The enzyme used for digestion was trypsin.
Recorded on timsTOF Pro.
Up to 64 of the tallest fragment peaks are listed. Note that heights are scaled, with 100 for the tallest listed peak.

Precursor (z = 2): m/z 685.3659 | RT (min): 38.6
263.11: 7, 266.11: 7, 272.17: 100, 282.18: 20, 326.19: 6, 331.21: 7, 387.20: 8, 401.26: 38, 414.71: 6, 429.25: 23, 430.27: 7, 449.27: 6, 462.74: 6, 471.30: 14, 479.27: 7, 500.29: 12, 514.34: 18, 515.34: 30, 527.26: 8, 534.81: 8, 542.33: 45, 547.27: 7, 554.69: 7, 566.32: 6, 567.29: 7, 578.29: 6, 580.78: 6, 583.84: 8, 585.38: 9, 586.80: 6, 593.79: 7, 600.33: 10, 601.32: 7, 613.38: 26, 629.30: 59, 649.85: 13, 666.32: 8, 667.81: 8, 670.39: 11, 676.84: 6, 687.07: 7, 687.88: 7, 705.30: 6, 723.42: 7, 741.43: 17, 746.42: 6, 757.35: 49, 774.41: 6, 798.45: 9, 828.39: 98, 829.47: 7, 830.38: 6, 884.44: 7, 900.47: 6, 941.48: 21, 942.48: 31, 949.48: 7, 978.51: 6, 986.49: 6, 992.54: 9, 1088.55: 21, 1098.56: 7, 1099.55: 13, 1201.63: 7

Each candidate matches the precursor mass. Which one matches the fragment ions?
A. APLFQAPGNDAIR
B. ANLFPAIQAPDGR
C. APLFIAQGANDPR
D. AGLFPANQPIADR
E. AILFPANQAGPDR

Pick C, APLFIAQGANDPR. b and y ion matches: 7 for A, 1 for B, 18 for C, 1 for D and 7 for E.

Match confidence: 99%
Interpreted peaks: 272.17 = y(2)+, 282.18 = b(3)+, 387.20 = y(3)+, 401.26 = a(4)+, 414.71 = y(8)++, 429.25 = b(4)+, 462.74 = y(9)-NH3++, 471.30 = int. PLFI, 542.33 = b(5)+, 585.38 = a(6)+, 601.32 = y(11)++, 613.38 = b(6)+, 629.30 = y(6)+, 649.85 = y(12)++, 670.39 = int. PLFIAQ, 676.84 = precursor-NH3++, 723.42 = b(7)-H2O+, 741.43 = b(7)+, 757.35 = y(7)+, 798.45 = b(8)+, 828.39 = y(8)+, 941.48 = y(9)+, 1088.55 = y(10)+, 1098.56 = b(11)+, 1201.63 = y(11)+